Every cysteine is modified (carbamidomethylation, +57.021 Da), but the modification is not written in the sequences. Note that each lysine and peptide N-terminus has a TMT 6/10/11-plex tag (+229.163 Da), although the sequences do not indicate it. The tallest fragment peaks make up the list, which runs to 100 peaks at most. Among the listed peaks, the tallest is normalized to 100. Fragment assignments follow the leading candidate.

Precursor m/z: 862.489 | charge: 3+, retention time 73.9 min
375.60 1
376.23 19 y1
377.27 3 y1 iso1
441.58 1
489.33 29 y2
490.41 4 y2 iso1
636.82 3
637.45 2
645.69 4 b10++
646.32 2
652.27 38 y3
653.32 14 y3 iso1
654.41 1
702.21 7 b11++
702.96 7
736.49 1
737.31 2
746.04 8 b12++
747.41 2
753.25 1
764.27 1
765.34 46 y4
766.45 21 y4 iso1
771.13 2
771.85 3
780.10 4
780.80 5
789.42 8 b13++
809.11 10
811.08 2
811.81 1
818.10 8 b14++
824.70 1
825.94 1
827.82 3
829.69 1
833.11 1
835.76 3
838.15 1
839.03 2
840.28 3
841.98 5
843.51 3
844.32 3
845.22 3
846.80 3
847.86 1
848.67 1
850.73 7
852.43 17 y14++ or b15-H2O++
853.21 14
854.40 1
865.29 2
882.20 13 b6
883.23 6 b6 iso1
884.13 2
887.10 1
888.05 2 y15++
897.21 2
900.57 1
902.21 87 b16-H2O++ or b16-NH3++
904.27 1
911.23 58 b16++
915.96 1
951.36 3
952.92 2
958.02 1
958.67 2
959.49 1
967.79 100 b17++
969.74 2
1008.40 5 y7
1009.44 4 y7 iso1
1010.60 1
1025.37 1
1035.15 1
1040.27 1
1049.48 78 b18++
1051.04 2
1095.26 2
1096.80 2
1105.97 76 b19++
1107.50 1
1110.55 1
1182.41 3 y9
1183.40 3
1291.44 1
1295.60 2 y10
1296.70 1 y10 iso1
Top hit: HCGNIAPPTIISSGSVLYIK, 99%
Chemical formula: C111[13C]8H195N27[15N]2O32S
Calculated monoisotopic mass: 2584.4453 Da
Matched intensity: 81%
Bonds covered: 11 of 19
Neutral mass: 2584.445 Da
Order taken from the database: H1-I5, P7-I10, S15-V16

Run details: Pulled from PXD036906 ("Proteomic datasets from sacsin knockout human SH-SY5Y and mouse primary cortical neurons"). Organism(s): Mus musculus. Protein digestion was performed with trypsin. Fragmentation technique: CID. The fragment scans are low resolution (about ±0.5 m/z).